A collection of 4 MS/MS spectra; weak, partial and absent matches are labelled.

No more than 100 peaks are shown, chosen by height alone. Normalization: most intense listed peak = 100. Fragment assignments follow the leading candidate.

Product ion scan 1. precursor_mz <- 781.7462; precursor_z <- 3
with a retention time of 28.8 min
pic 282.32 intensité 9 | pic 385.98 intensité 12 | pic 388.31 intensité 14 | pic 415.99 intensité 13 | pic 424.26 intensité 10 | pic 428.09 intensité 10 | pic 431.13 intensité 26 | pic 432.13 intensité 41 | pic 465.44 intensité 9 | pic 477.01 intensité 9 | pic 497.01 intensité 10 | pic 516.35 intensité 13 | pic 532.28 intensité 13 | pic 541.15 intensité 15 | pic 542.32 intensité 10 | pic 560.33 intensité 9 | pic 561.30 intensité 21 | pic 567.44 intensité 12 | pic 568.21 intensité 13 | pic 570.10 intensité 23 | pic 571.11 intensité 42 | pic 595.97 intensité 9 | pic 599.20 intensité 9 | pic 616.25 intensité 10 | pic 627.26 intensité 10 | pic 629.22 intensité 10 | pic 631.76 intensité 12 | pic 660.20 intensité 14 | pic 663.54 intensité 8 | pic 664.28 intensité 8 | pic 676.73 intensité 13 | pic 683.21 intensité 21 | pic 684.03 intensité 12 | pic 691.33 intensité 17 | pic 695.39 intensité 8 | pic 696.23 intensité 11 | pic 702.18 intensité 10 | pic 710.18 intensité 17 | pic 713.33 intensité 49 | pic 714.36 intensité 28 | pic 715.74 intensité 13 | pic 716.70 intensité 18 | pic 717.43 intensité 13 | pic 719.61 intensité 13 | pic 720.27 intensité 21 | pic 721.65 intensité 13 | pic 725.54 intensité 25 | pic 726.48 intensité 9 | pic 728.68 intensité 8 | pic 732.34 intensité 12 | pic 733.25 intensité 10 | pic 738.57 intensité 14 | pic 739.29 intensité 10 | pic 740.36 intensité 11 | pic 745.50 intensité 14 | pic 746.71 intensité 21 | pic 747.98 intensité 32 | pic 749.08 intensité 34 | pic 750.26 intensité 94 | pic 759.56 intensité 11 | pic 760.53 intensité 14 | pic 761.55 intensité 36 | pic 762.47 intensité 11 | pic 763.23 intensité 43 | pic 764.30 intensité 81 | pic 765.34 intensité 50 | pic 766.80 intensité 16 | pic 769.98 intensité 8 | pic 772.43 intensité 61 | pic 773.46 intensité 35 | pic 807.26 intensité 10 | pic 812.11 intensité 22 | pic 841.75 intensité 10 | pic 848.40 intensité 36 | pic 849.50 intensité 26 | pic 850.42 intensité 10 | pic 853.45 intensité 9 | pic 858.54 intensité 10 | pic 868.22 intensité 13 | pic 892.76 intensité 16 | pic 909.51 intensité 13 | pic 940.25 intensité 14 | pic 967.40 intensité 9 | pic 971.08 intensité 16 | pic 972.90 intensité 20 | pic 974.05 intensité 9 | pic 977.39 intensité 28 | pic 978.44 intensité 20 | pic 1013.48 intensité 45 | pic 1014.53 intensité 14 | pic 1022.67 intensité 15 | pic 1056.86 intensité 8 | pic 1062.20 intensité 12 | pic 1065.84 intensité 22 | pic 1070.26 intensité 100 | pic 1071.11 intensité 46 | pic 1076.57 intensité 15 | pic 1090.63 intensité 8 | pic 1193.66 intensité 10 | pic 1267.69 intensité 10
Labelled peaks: y4 at 388.31, y5 at 516.35, y6 at 663.54, y7 at 720.27, y9 at 848.40, y10 at 977.39, y11 at 1076.57, y18++ at 892.76, y21++ at 1065.84, b14++ at 747.98, b16++ at 812.11, b20++ at 1013.48, b21++ at 1070.26, y10 iso1 at 978.44
Rank 1: VLSVC(+57.02)PSNKPAIVEAGGM(+15.99)QALGK picked at isotope +1, 85%; VLSVC(+57.02)PSN(+0.98)KPAIVEAGGM(+15.99)QALGK, 5%
The 1 Da shift has two readings: isotope or deamidation.
Modified residues: carbamidomethylation on C5 and oxidation on M18; Chemical formula: C100H172N28O32S2; Theoretical neutral mass: 2341.2134 Da; Protein match: Junction plakoglobin (JUP, P14923); Location: 337-359

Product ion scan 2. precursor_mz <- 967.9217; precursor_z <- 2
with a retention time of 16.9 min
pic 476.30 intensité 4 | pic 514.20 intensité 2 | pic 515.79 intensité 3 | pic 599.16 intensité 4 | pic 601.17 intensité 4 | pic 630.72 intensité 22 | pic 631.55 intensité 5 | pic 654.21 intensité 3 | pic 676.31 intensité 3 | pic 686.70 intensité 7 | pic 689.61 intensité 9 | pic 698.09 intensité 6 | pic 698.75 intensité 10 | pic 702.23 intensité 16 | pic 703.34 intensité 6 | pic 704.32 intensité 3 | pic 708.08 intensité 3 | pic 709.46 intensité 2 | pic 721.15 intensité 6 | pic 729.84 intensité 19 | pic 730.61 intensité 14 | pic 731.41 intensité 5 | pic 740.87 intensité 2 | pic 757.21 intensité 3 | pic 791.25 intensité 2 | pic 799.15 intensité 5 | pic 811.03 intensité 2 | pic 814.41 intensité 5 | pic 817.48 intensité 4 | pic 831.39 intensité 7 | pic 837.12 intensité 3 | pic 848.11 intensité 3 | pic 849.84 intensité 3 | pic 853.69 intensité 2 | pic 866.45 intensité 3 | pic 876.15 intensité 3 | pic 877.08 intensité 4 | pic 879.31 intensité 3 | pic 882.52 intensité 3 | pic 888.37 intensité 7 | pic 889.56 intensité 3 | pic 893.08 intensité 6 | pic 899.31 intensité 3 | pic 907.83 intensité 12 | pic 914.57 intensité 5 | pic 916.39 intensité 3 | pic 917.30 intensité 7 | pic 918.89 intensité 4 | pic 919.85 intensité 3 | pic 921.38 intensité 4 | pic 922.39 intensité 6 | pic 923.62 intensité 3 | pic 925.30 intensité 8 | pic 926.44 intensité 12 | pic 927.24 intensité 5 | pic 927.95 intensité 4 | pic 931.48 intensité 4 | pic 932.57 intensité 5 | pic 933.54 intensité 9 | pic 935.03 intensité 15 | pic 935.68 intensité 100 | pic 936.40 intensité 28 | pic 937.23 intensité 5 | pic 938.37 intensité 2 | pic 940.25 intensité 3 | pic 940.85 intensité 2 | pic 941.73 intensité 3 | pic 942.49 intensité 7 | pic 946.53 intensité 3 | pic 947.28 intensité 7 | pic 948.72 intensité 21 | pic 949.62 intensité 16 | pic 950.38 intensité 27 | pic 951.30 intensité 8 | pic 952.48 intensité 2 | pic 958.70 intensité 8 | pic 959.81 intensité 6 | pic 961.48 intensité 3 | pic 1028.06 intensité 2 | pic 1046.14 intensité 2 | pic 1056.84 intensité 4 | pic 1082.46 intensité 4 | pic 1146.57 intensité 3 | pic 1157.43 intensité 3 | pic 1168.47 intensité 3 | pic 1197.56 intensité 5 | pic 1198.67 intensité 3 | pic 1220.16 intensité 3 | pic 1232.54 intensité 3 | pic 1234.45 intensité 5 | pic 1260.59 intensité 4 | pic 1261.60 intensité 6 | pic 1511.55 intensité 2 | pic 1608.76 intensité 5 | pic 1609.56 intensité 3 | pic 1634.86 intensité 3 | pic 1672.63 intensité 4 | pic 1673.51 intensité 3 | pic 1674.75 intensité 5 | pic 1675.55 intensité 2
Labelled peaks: y4 at 514.20, y5 at 601.17, y6 at 702.23, y7 at 817.48, y8 at 888.37, y11 at 1260.59, y11++ at 630.72, y13++ at 729.84, b4 at 476.30, b11 at 1232.54, b15 at 1672.63, y10-NH3 at 1146.57, prec-H2O++ at 958.70, y6 iso1 at 703.34, y8 iso1 at 889.56, b15 iso1 at 1673.51
Rank 1: SWSDPTPM(+15.99)KADTSHDSR picked at isotope +1, 90%
Modified residues: oxidation on M8; Chemical formula: C79H120N24O31S; Theoretical neutral mass: 1932.8272 Da; Protein match: NMDA receptor synaptonuclear signaling and neuronal migration factor (NSMF, Q6X4W1); Location: 290-306

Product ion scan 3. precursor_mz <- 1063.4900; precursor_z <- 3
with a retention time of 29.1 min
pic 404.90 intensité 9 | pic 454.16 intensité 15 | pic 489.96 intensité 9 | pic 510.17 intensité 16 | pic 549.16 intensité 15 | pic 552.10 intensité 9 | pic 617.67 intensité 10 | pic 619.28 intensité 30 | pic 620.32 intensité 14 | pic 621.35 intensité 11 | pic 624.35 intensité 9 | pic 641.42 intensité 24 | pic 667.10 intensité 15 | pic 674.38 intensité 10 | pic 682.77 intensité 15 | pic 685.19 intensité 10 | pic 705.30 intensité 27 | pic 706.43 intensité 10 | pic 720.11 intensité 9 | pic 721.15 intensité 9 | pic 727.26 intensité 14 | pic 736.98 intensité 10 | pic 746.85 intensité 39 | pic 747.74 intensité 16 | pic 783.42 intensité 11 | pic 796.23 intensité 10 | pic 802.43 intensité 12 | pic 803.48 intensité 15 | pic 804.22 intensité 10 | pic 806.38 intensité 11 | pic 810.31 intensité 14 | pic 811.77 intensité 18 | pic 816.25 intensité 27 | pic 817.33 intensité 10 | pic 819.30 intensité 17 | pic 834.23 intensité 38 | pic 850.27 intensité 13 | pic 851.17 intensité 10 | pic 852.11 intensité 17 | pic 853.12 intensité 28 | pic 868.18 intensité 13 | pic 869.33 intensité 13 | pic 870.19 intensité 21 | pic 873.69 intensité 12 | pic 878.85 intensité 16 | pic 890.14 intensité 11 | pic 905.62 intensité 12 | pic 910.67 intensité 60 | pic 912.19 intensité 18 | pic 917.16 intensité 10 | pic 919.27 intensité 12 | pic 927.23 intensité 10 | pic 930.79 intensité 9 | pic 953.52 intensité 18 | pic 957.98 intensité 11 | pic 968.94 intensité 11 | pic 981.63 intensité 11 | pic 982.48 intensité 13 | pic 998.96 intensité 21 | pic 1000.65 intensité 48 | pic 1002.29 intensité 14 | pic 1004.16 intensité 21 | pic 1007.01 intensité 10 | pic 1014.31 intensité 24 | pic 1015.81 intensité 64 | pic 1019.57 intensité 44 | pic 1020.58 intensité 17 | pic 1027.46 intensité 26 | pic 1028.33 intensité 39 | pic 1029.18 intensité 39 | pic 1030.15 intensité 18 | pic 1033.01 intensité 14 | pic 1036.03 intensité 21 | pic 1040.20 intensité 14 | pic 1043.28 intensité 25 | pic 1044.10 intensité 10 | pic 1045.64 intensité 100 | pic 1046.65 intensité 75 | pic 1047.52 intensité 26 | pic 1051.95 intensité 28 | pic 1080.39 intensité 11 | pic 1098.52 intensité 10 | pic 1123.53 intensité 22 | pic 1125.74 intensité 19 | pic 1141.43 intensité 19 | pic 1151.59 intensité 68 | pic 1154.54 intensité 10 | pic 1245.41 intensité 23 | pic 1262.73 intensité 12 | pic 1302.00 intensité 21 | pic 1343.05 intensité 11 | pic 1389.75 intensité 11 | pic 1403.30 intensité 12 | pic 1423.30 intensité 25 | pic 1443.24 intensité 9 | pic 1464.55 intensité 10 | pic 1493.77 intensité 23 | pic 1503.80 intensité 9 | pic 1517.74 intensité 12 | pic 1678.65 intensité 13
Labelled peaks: y11 at 1154.54, y14++ at 746.85, y17++ at 910.67, y19++ at 1015.81, y22++ at 1151.59, y24++ at 1302.00, b17++ at 953.52, b10-NH3 at 1141.43
Rank 1: QTNNQNWGSQPIAQQPLQGGDHSGNYGYK picked at isotope +1, 20%; QTNNQNWGSQPIAQQPLQ(+0.98)GGDHSGNYGYK, 10%; QTNNQN(+0.98)WGSQPIAQQPLQGGDHSGNYGYK, 10%; QTNNQNWGSQPIAQQ(+0.98)PLQGGDHSGNYGYK, 10%; something else, 50%

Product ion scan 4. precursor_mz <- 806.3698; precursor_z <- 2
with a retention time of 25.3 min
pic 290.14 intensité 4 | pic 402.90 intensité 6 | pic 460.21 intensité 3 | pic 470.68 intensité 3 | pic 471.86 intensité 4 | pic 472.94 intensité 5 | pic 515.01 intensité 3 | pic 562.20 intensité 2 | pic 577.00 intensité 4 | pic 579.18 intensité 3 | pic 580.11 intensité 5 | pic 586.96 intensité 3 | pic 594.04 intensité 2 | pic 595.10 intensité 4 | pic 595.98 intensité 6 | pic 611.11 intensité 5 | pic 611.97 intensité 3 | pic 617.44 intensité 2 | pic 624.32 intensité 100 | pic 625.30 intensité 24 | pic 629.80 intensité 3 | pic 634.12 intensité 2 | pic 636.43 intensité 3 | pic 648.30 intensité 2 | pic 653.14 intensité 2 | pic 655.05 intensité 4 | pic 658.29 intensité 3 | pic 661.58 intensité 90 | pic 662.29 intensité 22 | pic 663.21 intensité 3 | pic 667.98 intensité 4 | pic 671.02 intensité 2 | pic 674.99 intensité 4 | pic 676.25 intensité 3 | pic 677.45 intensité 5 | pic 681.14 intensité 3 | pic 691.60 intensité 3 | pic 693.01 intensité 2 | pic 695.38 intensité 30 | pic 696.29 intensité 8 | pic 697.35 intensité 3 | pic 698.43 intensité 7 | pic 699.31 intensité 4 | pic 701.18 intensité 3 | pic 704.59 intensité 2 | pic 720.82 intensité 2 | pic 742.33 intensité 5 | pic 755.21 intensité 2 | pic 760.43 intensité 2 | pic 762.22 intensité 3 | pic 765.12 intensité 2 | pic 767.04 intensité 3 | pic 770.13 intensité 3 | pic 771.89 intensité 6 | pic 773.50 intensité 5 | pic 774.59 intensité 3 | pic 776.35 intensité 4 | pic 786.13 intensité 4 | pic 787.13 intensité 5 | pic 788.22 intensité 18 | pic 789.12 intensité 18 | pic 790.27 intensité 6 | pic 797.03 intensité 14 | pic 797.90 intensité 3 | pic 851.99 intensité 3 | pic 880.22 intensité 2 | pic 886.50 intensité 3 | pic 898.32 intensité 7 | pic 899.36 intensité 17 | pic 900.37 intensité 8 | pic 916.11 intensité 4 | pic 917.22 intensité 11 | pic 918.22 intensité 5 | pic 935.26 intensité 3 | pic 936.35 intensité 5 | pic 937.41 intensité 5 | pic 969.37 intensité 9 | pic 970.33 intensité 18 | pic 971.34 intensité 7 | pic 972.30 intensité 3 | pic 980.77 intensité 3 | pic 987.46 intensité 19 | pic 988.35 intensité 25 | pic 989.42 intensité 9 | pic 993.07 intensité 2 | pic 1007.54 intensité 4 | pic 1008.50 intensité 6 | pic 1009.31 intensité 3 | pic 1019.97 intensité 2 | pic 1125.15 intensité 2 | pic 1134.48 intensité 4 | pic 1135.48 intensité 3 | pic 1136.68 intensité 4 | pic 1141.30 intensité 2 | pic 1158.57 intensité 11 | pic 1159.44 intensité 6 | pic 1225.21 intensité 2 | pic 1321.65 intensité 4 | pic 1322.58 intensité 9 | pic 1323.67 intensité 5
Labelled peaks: y6 at 624.32, y7 at 695.38, y10 at 1008.50, y13 at 1322.58, y13++ at 661.58, b2 at 290.14, b8 at 917.22, b9 at 988.35, b7-H2O at 786.13, b8-H2O at 899.36, b9-H2O at 970.33, y6 iso1 at 625.30, y7 iso1 at 696.29, b8 iso1 at 918.22, b9 iso1 at 989.42, y10 iso1 at 1009.31, y13 iso1 at 1323.67
Rank 1: EC(+57.02)PGC(+57.02)AQ(+0.98)LAPGPTPR, 75%; something else, 25%

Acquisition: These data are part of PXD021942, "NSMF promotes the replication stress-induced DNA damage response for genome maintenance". Sample: Homo sapiens. The proteins underwent trypsin digestion. Measured on Orbitrap Fusion Lumos (CID). Fragments were measured at unit resolution, so match them within 0.5 m/z.